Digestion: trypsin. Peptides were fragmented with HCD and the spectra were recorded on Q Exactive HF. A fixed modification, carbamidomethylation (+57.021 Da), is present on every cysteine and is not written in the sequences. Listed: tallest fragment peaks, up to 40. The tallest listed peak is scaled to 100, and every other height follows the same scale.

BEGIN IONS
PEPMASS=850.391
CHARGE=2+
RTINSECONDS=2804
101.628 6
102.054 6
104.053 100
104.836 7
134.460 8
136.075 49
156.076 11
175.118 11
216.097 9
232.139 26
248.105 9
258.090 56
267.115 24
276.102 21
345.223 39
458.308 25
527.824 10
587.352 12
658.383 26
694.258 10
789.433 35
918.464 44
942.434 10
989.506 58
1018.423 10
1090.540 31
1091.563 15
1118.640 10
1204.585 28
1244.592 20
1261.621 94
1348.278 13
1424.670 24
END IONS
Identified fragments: immonium E 102.05 | immonium M 104.05 | immonium Y 136.08 | y1 175.12 | internal-NT 216.10 | y2 232.14 | a3 248.11 | b3-H2O 258.09 | b3 276.10 | y3 345.22 | y4 458.31 | y5 587.35 | y6 658.38 | b7-NH3 694.26 | y7 789.43 | y8 918.46 | y9 989.51 | y10 1090.54 | y11 1204.59 | y12-NH3 1244.59 | y12 1261.62 | y13 1424.67
Possible peptides: {"GSMYGNTAEMAEILGR": "confident"}
Modifications: none | Elemental formula: C70H114N20O25S2 | Calculated mass: 1698.7705 Da